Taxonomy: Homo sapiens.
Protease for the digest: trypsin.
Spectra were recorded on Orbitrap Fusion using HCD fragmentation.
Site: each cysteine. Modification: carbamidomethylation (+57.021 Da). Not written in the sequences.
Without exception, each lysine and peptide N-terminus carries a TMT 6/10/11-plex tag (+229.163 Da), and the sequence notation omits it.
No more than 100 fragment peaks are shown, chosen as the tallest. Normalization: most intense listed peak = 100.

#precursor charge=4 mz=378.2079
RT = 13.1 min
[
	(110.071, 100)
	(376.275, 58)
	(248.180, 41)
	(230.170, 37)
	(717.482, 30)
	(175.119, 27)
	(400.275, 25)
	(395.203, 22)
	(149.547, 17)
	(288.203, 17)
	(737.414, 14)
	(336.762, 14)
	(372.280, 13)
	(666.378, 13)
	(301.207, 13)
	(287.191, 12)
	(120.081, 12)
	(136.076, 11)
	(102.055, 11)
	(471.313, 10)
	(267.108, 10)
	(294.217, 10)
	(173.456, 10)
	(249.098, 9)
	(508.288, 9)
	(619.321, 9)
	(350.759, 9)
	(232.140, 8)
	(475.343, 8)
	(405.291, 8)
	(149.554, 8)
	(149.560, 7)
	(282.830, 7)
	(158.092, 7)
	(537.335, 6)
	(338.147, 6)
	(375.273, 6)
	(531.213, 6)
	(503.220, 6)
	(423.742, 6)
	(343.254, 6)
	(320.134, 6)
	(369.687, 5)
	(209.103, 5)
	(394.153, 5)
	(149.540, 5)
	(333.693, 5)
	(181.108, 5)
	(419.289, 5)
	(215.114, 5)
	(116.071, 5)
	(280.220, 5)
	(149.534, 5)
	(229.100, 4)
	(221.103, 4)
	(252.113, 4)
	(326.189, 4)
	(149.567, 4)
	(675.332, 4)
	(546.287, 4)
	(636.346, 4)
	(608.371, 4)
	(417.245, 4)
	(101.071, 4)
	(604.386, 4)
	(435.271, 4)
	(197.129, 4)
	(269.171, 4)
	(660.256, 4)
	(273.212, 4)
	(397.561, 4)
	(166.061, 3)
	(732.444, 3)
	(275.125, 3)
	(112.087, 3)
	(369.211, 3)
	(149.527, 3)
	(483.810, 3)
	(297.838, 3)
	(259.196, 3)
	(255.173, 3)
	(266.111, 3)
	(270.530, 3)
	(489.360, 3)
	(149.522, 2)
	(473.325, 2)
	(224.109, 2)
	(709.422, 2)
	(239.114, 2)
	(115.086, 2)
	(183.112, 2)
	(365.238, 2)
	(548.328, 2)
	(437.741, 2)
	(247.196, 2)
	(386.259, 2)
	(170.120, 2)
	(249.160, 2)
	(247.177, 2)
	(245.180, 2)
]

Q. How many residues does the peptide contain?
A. Peptide length = 11 residues.

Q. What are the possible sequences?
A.
1) GLHEAHQLYGR [0.99]

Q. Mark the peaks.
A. Q immonium (101.071), E immonium (102.055), H immonium (110.071), R-NH3 immonium (112.087), Y immonium (136.076), y1-NH3 (158.092), y1 (175.119), y2-NH3 (215.114), whole tag (230.170), y2 (232.140), a1 (259.196), b3(2+) (269.171), b1 (287.191), internal HEA-H2O (320.134), b4(2+) (333.693), internal HEA (338.147), b5(2+) (369.211), a2 (372.280), y3 (395.203), b2 (400.275), b6(2+) (437.741), y4 (508.288), b3 (537.335), y5-NH3 (619.321), y5 (636.346), b4 (666.378), a5 (709.422), b5 (737.414)

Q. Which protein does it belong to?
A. Glutathione hydrolase 7 (GGT7, Q9UJ14), residues 238 to 248.